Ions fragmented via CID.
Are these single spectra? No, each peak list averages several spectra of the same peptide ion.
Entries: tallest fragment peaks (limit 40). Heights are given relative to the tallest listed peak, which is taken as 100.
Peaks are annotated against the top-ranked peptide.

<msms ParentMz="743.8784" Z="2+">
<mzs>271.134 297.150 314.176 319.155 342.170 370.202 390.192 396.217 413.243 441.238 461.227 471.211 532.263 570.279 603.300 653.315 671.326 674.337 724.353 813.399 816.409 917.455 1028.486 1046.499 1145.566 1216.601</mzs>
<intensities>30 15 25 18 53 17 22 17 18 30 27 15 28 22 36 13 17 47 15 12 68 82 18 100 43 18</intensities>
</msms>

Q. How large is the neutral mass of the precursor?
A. M = (m/z − 1.00728) × 2 = 1485.742 Da.

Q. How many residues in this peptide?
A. A total of 18 residues.

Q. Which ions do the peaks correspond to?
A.
  271.134 b4
  314.176 a5
  319.155 y3
  342.170 b5
  390.192 y4
  413.243 a6
  441.238 b6
  461.227 y5
  532.263 y6
  570.279 b7
  603.300 y7
  653.315 b8-18
  671.326 b8
  674.337 y8
  724.353 b9-18
  813.399 b10
  816.409 y10
  917.455 y11
  1028.486 y12-18
  1046.499 y12
  1145.566 y13
  1216.601 y14

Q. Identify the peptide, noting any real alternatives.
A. AGAAAVETAAAAAAAN[Deamidated]GK (99%)

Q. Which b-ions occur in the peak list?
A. b4, b5, b6, b7, b8 and b10.

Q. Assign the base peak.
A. m/z 1046.499 corresponds to y12, i.e. the last 12 residues (ETAAAAAAANGK), charge 1+.